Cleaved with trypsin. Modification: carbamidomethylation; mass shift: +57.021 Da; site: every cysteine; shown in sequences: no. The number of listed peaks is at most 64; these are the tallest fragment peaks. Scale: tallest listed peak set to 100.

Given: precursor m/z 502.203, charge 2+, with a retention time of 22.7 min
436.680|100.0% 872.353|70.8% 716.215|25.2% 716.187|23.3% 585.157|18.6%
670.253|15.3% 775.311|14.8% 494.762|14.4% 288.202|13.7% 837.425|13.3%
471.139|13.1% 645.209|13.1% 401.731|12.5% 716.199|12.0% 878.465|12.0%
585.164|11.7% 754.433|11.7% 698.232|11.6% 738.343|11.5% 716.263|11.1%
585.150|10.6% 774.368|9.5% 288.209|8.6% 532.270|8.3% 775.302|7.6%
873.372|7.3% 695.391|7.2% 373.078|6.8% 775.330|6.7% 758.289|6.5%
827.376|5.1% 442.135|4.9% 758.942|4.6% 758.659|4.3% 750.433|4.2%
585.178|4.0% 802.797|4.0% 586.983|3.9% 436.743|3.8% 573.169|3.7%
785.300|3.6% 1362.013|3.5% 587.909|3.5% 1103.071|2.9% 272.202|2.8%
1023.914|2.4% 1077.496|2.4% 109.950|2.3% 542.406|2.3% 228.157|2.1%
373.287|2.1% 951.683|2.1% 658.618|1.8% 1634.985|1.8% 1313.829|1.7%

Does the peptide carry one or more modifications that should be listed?
Yes: phosphorylation on Y3.

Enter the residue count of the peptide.
Residues: 7.

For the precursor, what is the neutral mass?
With 1.00728 as the proton mass, (m/z − 1.00728) × 2 = 1002.391 Da.

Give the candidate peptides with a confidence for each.
MPY[Phospho]EDIR (confidence 99%)

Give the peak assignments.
{"288.202": "y2", "436.680": "y6^2", "532.270": "y4", "585.157": "internal-PY[Phospho]ED", "716.199": "b5", "775.302": "y5", "872.353": "y6"}

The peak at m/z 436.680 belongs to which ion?
m/z 436.680 is due to y6^2, that is, the last 6 residues (PYEDIR), charge 2+.

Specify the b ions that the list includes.
b5.

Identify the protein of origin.
Protein diaphanous homolog 2 (DIAPH2, O60879), residues 726 to 732.

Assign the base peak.
m/z 436.680 corresponds to y6^2, i.e. the last 6 residues (PYEDIR), charge 2+.